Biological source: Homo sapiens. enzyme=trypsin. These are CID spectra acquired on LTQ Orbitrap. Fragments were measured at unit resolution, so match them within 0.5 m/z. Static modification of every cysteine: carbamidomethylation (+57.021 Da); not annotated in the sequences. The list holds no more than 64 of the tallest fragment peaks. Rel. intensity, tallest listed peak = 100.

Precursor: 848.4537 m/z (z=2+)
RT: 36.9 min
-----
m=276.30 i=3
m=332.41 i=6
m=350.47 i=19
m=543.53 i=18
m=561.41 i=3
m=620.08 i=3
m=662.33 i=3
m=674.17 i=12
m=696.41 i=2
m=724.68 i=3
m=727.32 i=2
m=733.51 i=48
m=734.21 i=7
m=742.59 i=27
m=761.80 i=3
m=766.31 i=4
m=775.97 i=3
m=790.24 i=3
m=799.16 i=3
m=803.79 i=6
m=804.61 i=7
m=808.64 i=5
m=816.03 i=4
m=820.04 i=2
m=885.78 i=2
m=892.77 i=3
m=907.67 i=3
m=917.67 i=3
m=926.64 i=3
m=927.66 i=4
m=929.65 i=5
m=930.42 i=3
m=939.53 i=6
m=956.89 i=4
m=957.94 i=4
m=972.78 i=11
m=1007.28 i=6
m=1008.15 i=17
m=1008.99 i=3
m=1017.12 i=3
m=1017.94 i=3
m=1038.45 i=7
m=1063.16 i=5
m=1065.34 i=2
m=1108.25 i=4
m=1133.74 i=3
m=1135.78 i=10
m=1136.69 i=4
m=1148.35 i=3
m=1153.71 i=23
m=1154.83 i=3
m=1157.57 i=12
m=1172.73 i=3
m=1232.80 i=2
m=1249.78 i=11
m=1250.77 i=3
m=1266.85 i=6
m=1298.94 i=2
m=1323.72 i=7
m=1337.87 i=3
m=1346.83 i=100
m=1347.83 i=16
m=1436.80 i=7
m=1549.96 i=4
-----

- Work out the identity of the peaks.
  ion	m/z
y5	543.53
y8 +QVD	885.78
y9 +S	972.78
y10 +Y	1135.78
y11 +N	1249.78
y12 +P	1346.83
y12 2+	674.17
y13 2+ +H	742.59
y14 2+ +L	799.16
b3 +VLH	350.47
b5 +PN	561.41
b6 +Y	724.68
b8 +SQ	939.53
b9 +V	1038.45
b10 +D	1153.71
b11 +I	1266.85
b12 +G	1323.72
b13 +L	1436.80
b14 +I	1549.96
y11-NH3	1232.80
y13-H2O 2+	733.51
b3-H2O	332.41
a6	696.41
b10 M+1	1154.83
y11 M+1	1250.77
y12 M+1	1347.83

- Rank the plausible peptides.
  VLHPNYSQVDIGLIK - 0.99

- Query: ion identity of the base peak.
  The peak at m/z 1346.83 is y12: the last 12 residues (PNYSQVDIGLIK), charge 1+.

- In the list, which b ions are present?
  b3, b5, b6, b8, b9, b10, b11, b12, b13 and b14.

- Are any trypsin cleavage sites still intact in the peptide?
  Missed sites: 0.